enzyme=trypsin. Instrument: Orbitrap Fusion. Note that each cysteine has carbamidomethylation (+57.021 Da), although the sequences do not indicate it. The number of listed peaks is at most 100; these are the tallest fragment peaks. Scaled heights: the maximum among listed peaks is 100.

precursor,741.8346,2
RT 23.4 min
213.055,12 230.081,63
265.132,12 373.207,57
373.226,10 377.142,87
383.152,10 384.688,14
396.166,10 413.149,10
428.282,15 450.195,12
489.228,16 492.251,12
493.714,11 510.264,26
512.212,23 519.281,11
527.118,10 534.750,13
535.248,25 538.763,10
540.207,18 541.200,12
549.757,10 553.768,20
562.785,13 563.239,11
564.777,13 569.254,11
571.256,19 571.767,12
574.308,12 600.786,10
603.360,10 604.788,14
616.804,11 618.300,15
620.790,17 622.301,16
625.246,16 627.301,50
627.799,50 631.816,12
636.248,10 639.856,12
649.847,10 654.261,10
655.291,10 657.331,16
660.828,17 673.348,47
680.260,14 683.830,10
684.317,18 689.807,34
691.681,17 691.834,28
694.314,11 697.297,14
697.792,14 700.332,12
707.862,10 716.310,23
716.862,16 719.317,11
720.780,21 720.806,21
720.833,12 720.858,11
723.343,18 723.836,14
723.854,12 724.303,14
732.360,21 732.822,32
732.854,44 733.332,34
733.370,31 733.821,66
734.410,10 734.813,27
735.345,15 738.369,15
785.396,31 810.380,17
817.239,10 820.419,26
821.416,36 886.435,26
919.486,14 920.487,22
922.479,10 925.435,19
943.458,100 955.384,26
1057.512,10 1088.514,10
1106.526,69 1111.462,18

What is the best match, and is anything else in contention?
DNFYGTQFHPEK
Estimated confidence: 0.99
Also possible: none

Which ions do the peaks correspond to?
mz,ion
373.207,y(3)
510.264,y(4)
657.331,y(5)
785.396,y(6)
886.435,y(7)
943.458,y(8)
1106.526,y(9)
553.768,y(9)^2
627.301,y(10)^2
684.317,y(11)^2
230.081,b(2)
377.142,b(3)
540.207,b(4)
492.251,y(4)-H2O
384.688,y(6)-NH3^2
925.435,y(8)-H2O
1088.514,y(9)-H2O
618.300,y(10)-H2O^2
680.260,b(6)-H2O
955.384,b(8)-H2O
512.212,a(4)
732.822,p-H2O^2
733.332,p-NH3^2
450.195,int YGTQ
627.799,y(10)^2 isotope

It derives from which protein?
Imidazole glycerol phosphate synthase subunit HisH (hisH, A0AAC9GJV2, Flavobacterium anhuiense), residues 167 to 178.

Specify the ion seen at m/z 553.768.
m/z 553.768 is y(9)^2: the last 9 residues (YGTQFHPEK), charge 2+.